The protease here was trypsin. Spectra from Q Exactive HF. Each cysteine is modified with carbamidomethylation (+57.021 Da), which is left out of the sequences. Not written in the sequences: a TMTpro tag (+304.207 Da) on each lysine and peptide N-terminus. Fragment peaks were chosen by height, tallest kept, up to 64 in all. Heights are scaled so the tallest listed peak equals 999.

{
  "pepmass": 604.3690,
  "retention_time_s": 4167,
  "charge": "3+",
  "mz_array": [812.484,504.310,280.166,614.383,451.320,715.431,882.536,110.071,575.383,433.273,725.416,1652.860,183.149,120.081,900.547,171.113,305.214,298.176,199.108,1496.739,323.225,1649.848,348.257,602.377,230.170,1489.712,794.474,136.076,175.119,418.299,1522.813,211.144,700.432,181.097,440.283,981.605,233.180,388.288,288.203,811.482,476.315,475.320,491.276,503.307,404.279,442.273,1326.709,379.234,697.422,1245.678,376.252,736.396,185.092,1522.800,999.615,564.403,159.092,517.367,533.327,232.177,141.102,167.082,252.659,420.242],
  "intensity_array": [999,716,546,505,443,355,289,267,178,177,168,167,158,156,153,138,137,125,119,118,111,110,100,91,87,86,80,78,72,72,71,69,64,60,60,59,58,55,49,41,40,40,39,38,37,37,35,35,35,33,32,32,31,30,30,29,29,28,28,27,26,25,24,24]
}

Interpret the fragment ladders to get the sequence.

The 3+ precursor ion, m/z 604.3690, has neutral mass 1810.085 Da.

y series, C-terminal residue first, counted from water plus a proton (19.018):
y1 451.320: +432.302 = K(+304.21)
y2 614.383: +163.063 = Y
y3 715.431: +101.048 = T
y4 812.484: +97.053 = P
MH+ minus the last y ion: 998.61 = a stretch of undetermined residues

b ions: N-terminus first, starting mass one proton (1.007):
b1 433.273: +432.266 = Q with the terminal +304.21
b2 504.310: +71.037 = A
b4 700.432: +196.122 = perhaps P + V (order unknown)
b6 900.547: +200.115 = perhaps L/I + S, or T + V (order unknown)
b7 999.615: +99.068 = V

Putting the steps together: QA[196.122 Da][200.115 Da]VPTYK. This is not a full sequence.

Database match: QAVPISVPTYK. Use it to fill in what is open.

VP accounts for the 196.122 gap (calc. 196.121).
IS accounts for the 200.115 gap (calc. 200.116).
Total: 1810.085 Da calculated, 1810.085 Da from the precursor.

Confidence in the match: very strong, 99%
Marked peaks: 812.484 = y4, 504.310 = b2, 280.166 = internal PIS-H2O, 614.383 = y2, 451.320 = y1, 715.431 = y3, 882.536 = b6-H2O, 575.383 = a3, 433.273 = b1, 183.149 = internal PI-CO, 900.547 = b6, 171.113 = internal AV, 305.214 = intact tag, 298.176 = internal PIS, 199.108 = internal PT, 794.474 = y4-H2O, 136.076 = imm Y, 211.144 = internal PI, 700.432 = b4, 181.097 = internal PT-H2O, 981.605 = b7-H2O, 476.315 = a2, 697.422 = y3-H2O, 999.615 = b7